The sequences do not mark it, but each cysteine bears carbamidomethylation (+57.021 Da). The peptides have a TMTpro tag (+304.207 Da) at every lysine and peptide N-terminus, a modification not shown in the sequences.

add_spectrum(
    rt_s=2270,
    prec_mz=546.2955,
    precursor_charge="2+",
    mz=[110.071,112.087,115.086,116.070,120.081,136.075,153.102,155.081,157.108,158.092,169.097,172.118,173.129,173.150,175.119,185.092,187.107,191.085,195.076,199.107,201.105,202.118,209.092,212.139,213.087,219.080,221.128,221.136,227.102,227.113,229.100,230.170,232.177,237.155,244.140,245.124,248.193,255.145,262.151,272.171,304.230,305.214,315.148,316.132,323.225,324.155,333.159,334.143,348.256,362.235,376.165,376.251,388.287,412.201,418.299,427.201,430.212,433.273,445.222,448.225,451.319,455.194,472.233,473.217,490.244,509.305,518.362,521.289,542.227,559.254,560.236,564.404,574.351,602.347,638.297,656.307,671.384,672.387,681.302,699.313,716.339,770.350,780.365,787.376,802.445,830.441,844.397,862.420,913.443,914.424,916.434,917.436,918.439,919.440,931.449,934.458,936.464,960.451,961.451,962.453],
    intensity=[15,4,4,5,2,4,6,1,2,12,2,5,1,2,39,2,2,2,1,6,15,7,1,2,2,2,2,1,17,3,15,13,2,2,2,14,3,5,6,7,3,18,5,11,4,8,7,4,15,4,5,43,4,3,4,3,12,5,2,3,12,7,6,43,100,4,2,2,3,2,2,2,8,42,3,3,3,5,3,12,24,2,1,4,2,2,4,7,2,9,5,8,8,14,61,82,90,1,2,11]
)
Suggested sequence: APEPMSR
Reliability: 60%
Not ruled out: none of these (40%)
Measured neutral mass: 1090.576 Da
Ion assignments: {"y4": 490.244, "b1": 376.251, "y4-NH3": 473.217, "b3": 602.347, "y1": 175.119, "y6": 716.339, "whole tag": 305.214, "a1": 348.256, "y2-NH3": 245.124, "y6-NH3": 699.313, "y1-NH3": 158.092, "internal PMS": 316.132, "internal PEP": 324.155, "a3": 574.351, "internal PEPM": 455.194, "y4-H2O": 472.233, "y2": 262.151, "y3-NH3": 376.165, "immonium R-NH3": 112.087, "internal PEPMS": 542.227, "a5": 802.445, "y1-H2O": 157.108, "y2-H2O": 244.140, "b5": 830.441}

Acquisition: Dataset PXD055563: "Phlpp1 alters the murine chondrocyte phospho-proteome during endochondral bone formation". The sample is from Mus musculus. Experimental condition: material: chondrocytes; extract: total protein (unenriched); fraction: 07. The sample was digested using trypsin. Recorded on Orbitrap Fusion Lumos.